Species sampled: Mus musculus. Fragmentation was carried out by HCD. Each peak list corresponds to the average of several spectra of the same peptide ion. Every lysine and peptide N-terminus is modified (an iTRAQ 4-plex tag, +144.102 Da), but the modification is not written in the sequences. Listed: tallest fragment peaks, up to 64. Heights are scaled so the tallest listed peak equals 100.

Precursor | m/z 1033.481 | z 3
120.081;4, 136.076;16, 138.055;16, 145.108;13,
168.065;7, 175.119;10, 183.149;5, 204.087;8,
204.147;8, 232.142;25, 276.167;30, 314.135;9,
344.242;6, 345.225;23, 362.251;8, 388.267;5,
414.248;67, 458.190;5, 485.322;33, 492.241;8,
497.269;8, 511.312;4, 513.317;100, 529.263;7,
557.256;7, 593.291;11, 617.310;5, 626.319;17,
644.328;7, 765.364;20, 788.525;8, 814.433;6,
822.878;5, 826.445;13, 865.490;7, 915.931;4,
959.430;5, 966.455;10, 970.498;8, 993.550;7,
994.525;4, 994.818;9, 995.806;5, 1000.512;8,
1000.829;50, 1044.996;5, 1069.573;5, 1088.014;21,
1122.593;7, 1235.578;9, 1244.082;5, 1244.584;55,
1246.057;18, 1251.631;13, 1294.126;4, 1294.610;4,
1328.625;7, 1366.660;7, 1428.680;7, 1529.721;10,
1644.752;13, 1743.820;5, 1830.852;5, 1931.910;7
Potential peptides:
* SLS(ph)VPTDSGVTSVDYDEEQKTSETR	high, 99%
Molecular formula: C120[13C]6H205N32[15N]2O54P | Intensity explained: 77% | Bonds covered: 19 of 24 | Source protein: NHS-like protein 2 (Nhsl2, B1AXH1) | Location: 497-521 | Species: Mus musculus | Residues whose order the peaks leave open: P5-D7, S8-V10, S22-E23
Labelled peaks: imm(Y) 136.08, tag ion 145.11, y1 175.12, a1 204.15, b1 232.14, y2 276.17, internal PTD 314.14, b2 345.23, b3-H3PO4 414.25, internal PTDSG 458.19, y4 492.24, b4-H3PO4 513.32, internal PTDSGV 557.26, y5 593.29, y9-H2O++ 617.31, y9++ 626.32, y11++ 765.36, y12++ 822.88, b7-H3PO4 826.45, y6 865.49, y14++ 915.93, y15++ 966.46, b9-H3PO4 970.50, y7 993.55, precursor-H3PO4+++ 1000.83, b10-H3PO4 1069.57, y18++ 1088.01, y8 1122.59, y21-H2O++ 1235.58, y21++ 1244.58, y9 1251.63, y22++ 1294.13, y22++ isotope 1294.61, y23-H3PO4++ 1328.63, y10 1366.66, y11 1529.72, y12 1644.75, y13 1743.82, y14 1830.85, y15 1931.91